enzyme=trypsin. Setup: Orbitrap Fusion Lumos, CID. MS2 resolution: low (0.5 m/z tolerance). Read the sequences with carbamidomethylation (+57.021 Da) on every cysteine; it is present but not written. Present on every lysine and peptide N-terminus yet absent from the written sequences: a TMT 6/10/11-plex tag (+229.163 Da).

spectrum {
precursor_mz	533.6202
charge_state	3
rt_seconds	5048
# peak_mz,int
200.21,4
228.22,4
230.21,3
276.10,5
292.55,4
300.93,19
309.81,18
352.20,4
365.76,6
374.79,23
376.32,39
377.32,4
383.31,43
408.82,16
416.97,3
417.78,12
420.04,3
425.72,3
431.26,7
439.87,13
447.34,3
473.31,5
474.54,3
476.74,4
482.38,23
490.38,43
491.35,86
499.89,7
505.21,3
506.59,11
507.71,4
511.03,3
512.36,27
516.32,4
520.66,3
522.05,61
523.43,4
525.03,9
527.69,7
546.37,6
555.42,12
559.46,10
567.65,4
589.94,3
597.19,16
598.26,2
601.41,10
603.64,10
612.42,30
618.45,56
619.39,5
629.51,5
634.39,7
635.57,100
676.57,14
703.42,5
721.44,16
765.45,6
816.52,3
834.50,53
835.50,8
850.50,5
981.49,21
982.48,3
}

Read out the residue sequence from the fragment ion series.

A neutral mass of 1597.839 Da follows from the precursor at m/z 533.6202 with charge 3+.

y ions in order from the C-terminus, measured from water plus a proton (19.018):
y1 376.32: +357.30 = K(+229.16)
y2 490.38: +114.06 = N
y3 618.45: +128.07 = Q
y4 765.45: +147.00 = tentatively F, or M(+15.99)
From the last y ion up to MH+: 833.40 = residues not identified by this step

The b series is read from the N-terminus and starts from a proton (1.007):
b ion 634.39: +633.38 = residues not identified by this step
b ion 721.44: +87.05 = S
b ion 834.50: +113.06 = L/I
b ion 981.49: +146.99 = tentatively F, or M(+15.99)
From: last b ion; to: whole peptide (MH+ - H2O); difference: 599.35 = residues not identified by this step

Together the steps give (633.38 Da)SL(146.99 Da)QNK, with each open stretch written as its mass. Leu and Ile weigh the same, so both are written L.

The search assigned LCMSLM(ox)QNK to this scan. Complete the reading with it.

(tmt)-LC(cam)M weighs 633.318, for the gap of 633.38.
M(ox) weighs 147.035, for the gap of 146.99.
Peptide mass: 1597.840 Da (calculated).

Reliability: 0.99
Assigned peaks: 491.35 [b6(2+)], 618.45 [y3], 834.50 [b5], 490.38 [y2], 383.31 [y4(2+)], 376.32 [y1], 612.42 [b8(2+)], 482.38 [b6-18(2+)], 981.49 [b6], 309.81 [y3(2+)], 721.44 [b4], 408.82 [b5-18(2+)], 439.87 [y5(2+)], 555.42 [b7(2+)], 417.78 [b5(2+)], 601.41 [y3-17], 603.64 [b8-18(2+)], 835.50 [b5 isotope], 634.39 [b3], 765.45 [y4], 703.42 [b4-18], 619.39 [y3 isotope], 473.31 [y2-17], 377.32 [y1 isotope], 816.52 [b5-18], 982.48 [b6 isotope]